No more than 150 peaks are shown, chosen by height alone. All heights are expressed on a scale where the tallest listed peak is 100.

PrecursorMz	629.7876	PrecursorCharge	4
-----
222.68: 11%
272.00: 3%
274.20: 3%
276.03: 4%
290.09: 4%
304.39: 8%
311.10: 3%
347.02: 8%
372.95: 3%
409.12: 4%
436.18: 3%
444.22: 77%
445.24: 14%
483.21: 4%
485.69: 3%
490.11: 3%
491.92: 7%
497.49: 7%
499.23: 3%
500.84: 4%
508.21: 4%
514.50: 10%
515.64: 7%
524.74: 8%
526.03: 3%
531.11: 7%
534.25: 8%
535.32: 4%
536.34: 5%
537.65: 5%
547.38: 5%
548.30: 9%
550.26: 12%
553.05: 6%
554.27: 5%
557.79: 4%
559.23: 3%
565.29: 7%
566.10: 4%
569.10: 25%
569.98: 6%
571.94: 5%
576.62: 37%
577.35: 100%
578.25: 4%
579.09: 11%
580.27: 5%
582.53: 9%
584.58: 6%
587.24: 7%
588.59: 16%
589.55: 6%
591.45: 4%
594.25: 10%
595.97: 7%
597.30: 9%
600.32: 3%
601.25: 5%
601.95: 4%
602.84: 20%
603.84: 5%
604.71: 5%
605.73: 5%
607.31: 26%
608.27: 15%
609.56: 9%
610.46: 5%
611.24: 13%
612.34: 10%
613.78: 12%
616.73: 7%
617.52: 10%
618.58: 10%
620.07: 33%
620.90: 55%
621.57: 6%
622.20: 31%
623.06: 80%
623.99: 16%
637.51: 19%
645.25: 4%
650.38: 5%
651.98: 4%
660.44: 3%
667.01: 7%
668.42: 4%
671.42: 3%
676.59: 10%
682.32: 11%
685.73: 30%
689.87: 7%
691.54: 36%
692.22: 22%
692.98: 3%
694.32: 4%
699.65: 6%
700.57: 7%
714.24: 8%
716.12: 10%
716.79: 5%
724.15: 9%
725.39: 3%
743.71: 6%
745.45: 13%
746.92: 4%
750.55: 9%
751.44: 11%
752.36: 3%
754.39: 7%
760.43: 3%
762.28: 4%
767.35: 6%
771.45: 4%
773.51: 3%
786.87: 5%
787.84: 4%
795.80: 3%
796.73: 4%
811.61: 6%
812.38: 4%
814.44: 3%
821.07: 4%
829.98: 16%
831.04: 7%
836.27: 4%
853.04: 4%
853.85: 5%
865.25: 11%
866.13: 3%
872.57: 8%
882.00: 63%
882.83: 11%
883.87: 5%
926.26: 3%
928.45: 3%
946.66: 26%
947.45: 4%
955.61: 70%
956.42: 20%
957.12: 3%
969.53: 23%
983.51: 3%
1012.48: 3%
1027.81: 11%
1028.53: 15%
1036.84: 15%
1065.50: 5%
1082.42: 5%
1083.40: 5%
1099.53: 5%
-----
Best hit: HRTEDEIRYEC(cam)TN(deam)GFYPATR
Assignment confidence: 90%
Error: +1.1 ppm
Protein match: Complement factor H (CFH, F7E3H8)
Protein's organism: Equus caballus
Fragment annotation: [(347.02, "y3"), (444.22, "y4"), (222.68, "y4(2+)"), (607.31, "y5"), (754.39, "y6"), (514.50, "y9(2+)"), (594.25, "y10(2+)"), (745.45, "b11(2+)"), (882.00, "b14(2+)"), (588.59, "b14(3+)"), (955.61, "b15(2+)"), (637.51, "b15(3+)"), (1036.84, "b16(2+)"), (724.15, "b17(3+)"), (622.20, "b5-NH3"), (611.24, "a5"), (445.24, "y4 M+1")]

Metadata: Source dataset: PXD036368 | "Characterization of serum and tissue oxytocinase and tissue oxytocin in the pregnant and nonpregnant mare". The sample material stems from Equus caballus. Proteolysis: trypsin. Analysis was carried out on Orbitrap Fusion. Fragments were measured at unit resolution, so match them within 0.5 m/z.